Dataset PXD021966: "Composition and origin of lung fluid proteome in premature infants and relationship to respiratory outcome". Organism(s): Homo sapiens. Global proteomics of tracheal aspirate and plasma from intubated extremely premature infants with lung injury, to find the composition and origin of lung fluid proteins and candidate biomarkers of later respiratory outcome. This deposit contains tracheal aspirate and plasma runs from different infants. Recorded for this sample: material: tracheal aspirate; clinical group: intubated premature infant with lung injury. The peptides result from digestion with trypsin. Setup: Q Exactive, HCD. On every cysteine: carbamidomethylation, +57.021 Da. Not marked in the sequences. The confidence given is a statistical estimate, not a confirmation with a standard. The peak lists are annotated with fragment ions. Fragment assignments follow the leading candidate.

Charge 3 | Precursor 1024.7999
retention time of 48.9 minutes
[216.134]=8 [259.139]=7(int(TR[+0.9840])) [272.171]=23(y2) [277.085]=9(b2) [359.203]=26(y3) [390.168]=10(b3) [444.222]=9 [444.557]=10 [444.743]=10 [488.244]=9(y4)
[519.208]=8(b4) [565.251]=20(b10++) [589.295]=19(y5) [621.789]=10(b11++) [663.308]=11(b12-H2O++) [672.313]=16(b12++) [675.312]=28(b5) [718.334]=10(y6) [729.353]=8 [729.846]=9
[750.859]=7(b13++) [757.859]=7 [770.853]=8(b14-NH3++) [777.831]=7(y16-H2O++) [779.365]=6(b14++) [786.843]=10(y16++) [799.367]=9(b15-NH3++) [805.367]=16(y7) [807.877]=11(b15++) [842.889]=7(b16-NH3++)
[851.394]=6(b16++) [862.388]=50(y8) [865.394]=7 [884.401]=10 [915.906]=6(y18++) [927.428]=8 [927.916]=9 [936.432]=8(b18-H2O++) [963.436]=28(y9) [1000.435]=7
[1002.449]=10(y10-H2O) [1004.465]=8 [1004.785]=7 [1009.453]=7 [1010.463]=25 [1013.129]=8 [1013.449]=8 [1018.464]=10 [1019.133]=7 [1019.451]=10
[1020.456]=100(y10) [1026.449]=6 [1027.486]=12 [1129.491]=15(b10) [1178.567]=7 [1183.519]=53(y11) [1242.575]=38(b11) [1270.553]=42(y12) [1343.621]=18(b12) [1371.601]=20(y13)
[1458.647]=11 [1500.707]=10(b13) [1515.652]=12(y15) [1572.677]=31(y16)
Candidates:
1. M[+15.9949]ELERPGGNEITR[+0.9840]GGSTSYGTGSETESPR, probability 90%
Modified residues: oxidation on M1 and citrullination on R13
Molecular formula: C123H198N38O52S
Theoretical neutral mass: 3071.3738 Da
Error: +1.3 ppm
Matched intensity: 76%
Source protein: Fibrinogen alpha chain (FGA, P02671)
Position in protein: 259-287
Neutral mass: 3071.378 Da